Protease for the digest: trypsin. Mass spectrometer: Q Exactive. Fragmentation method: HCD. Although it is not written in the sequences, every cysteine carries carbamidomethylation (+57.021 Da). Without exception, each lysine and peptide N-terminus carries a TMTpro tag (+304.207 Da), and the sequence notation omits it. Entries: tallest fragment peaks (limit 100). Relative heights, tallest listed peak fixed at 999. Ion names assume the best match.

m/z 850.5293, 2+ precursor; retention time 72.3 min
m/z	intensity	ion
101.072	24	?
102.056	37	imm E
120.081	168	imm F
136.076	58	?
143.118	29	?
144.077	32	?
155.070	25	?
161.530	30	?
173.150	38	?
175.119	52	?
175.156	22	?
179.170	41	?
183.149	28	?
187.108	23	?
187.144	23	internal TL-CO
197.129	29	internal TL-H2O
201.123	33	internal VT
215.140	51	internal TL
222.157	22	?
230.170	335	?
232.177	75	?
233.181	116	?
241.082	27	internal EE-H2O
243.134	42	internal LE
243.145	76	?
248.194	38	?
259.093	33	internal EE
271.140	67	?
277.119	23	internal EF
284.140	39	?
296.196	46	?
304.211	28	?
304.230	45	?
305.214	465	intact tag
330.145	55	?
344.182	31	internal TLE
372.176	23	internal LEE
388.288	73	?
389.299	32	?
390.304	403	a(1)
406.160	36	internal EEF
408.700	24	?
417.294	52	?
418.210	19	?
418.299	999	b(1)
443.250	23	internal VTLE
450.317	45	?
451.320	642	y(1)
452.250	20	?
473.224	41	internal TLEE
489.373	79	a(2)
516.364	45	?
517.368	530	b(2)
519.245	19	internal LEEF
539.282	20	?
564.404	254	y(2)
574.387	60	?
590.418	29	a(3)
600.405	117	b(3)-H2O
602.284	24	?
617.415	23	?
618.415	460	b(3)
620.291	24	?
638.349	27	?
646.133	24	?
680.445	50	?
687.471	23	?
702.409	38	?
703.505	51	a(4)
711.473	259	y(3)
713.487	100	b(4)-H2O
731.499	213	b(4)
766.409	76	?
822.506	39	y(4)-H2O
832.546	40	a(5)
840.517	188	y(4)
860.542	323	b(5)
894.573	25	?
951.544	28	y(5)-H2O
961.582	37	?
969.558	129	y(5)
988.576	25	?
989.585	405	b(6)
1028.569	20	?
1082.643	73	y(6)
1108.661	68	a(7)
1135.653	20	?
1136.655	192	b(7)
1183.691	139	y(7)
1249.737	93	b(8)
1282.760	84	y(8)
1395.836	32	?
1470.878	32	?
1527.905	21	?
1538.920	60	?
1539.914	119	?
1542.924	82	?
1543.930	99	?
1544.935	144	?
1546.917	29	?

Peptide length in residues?
Residues: 9.

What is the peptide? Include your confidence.
- LVTLEEFLK (near certain, 99%)